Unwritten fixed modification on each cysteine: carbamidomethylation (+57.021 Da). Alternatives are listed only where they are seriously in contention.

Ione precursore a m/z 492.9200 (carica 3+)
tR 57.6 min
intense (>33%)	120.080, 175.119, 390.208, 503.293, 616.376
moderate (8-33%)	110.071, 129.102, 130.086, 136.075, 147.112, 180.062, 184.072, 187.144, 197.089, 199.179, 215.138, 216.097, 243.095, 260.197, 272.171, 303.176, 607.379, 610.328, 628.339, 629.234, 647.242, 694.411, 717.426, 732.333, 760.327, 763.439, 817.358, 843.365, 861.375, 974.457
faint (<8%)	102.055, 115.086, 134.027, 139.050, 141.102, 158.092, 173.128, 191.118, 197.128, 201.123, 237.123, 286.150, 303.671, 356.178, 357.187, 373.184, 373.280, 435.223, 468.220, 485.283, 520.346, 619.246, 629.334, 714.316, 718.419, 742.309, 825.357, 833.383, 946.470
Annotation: no ion series assigned
Leading candidate: no confident match
Measured neutral mass: 1475.738 Da

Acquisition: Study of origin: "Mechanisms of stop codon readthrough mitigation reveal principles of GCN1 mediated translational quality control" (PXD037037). Species listed for the study: Caenorhabditis elegans and Homo sapiens. Enzymatic digestion was performed using trypsin. Tandem mass spectra were obtained on Q Exactive HF by means of HCD fragmentation.